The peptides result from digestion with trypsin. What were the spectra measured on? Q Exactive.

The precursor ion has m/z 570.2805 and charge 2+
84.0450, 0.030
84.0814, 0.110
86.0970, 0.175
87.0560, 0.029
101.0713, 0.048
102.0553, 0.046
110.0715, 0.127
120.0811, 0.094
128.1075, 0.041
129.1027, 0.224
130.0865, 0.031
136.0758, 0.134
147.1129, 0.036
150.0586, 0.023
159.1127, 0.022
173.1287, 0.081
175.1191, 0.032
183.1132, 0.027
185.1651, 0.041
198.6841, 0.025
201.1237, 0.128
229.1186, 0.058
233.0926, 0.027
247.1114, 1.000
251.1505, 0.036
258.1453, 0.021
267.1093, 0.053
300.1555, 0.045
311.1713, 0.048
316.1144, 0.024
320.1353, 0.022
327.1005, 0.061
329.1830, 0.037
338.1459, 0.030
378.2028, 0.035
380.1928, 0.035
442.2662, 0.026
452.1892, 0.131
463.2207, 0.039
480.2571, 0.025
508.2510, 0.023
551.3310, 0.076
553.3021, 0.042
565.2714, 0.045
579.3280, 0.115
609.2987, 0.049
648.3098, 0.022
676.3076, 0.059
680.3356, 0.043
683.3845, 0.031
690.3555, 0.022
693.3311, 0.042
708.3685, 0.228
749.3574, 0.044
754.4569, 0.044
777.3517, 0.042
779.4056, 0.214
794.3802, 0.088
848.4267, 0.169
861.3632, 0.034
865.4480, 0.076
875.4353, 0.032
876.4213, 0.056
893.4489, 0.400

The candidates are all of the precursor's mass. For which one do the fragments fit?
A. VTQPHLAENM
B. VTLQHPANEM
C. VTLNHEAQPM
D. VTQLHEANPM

Answer: D
Matched ions (b and y): 3 for A, 4 for B, 4 for C and 9 for D.

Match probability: 99%
Ion assignments: 150.0586 -> y1 | 247.1114 -> y2 | 201.1237 -> b2 | 329.1830 -> b3 | 442.2662 -> b4 | 579.3280 -> b5 | 708.3685 -> b6 | 779.4056 -> b7 | 893.4489 -> b8 | 183.1132 -> b2-H2O | 311.1713 -> b3-H2O | 690.3555 -> b6-H2O | 875.4353 -> b8-H2O | 876.4213 -> b8-NH3 | 173.1287 -> a2 | 551.3310 -> a5 | 865.4480 -> a8 | 251.1505 -> internal-LH | 267.1093 -> internal-HE | 320.1353 -> internal-HEA-H2O | 338.1459 -> internal-HEA | 380.1928 -> internal-LHE | 452.1892 -> internal-HEAN | 480.2571 -> internal-TQLH | 508.2510 -> internal-QLHE | 84.0450 -> imm. E-H2O | 86.0970 -> imm. L/I | 87.0560 -> imm. N | 101.0713 -> imm. Q | 102.0553 -> imm. E | 110.0715 -> imm. H